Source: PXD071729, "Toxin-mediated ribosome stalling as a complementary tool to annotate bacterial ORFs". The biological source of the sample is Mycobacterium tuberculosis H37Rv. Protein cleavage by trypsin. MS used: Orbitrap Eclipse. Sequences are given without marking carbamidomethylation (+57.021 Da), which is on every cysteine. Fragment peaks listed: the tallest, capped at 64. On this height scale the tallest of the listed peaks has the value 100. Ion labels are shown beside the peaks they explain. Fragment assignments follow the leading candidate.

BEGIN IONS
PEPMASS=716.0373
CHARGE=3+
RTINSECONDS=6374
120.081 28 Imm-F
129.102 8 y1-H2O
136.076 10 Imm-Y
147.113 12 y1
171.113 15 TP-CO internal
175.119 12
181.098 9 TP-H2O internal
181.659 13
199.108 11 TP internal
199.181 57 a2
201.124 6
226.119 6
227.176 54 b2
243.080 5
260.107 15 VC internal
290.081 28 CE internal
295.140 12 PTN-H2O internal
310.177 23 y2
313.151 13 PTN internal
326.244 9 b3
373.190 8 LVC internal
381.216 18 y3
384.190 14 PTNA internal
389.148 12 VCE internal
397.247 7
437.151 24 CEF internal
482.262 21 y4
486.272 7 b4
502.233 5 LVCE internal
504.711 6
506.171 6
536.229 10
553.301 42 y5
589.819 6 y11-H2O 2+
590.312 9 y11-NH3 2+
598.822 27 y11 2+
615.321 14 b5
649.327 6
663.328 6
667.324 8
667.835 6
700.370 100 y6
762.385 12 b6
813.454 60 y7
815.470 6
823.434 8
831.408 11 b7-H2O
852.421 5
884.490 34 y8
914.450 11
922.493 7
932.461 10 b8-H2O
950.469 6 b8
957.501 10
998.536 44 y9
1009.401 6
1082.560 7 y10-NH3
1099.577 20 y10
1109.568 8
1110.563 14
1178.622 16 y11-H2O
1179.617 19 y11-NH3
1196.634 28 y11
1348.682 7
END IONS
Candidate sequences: {"LLVCEFSTPTNALFATAYK": "secure, 99%"}
Monoisotopic mass: 2145.0816 Da
Precursor error: +3.9 ppm
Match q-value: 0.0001
Order not fixed by the main ion series: S7-T8